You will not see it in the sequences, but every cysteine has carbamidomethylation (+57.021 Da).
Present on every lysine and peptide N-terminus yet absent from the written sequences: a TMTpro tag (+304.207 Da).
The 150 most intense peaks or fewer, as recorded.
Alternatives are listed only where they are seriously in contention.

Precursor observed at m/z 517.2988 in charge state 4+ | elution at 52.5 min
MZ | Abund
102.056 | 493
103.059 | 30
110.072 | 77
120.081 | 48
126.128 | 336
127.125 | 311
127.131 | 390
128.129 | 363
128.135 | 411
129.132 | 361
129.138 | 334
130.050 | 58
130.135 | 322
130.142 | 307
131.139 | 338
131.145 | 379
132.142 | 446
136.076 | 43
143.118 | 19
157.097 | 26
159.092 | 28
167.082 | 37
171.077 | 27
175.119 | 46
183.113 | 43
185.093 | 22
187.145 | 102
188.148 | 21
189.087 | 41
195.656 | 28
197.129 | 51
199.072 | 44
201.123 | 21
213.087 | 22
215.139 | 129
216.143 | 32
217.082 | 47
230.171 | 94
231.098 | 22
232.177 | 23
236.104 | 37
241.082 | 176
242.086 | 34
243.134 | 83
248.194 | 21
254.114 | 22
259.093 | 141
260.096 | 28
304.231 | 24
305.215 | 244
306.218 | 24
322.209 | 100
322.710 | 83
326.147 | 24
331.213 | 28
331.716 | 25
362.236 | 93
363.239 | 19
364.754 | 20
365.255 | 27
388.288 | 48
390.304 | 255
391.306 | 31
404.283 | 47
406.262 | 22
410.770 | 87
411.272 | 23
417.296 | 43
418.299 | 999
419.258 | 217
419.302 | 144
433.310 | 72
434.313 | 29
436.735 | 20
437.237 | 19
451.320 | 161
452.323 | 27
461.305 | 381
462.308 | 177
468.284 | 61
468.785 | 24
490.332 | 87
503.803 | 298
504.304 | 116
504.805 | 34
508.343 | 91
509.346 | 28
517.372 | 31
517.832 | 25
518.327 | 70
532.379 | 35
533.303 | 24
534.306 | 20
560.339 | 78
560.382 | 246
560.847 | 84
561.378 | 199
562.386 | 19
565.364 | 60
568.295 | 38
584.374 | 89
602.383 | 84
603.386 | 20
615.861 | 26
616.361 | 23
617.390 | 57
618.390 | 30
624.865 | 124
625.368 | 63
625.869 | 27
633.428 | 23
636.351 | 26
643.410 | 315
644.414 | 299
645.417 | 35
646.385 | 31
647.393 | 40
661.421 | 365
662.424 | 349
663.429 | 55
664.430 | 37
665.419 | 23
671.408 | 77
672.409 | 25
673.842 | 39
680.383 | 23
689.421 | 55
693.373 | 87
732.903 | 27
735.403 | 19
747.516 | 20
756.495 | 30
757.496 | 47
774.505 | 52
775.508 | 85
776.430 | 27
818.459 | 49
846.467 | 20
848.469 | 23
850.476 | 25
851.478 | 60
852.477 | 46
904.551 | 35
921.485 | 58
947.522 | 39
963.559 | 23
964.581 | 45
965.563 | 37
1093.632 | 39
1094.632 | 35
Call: IPSSEEIADRVNK
How sure: 0.99
PTMs: only the fixed ones | Formula: C77[13C]14H154N20[15N]4O29 | Calculated mass: 2065.1665 Da | Precursor mass error: -0.2 ppm | Cleavages seen: 10 of 12 | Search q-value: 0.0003 | Residues whose order the peaks leave open: P2-S3, R10-V11
Fragment ions: 418.30 b1, 102.06 immonium E, 132.14 reporter ion, 128.14 reporter ion, 127.13 reporter ion, 131.15 reporter ion, 661.42 a4, 128.13 reporter ion, 129.13 reporter ion, 131.14 reporter ion, 126.13 reporter ion, 129.14 reporter ion, 130.14 reporter ion, 127.13 reporter ion, 130.14 reporter ion, 503.80 y6(2+), 390.30 a1, 305.22 cleaved tag, 451.32 y1, 419.30 b1 iso1, 624.87 y8(2+), 504.30 y6(2+) iso1, 584.37 b3-18, 410.77 y4(2+), 602.38 b3, 560.34 y7(2+), 671.41 b4-18, 433.31 y1-18, 625.37 y8(2+) iso1, 468.28 y5(2+), 565.36 y2, 689.42 b4, 818.46 b5, 504.81 y6(2+) iso2, 391.31 a1 iso1, 103.06 immonium E iso1, 434.31 y1-18 iso1, 732.90 y10(2+), 452.32 y1 iso1, 625.87 y8(2+) iso2, 615.86 y8-18(2+), 672.41 b4-18 iso1, 306.22 cleaved tag iso1, 468.79 y5(2+) iso1, 680.38 y9-18(2+), 411.27 y4(2+) iso1, 616.36 y8-18(2+) iso1, 603.39 b3 iso1

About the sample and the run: Origin (species): Arabidopsis thaliana. Sample conditions: material: seedlings; medium: MS solid medium. The protease here was trypsin. Instrument = Q Exactive HF; fragmentation = HCD.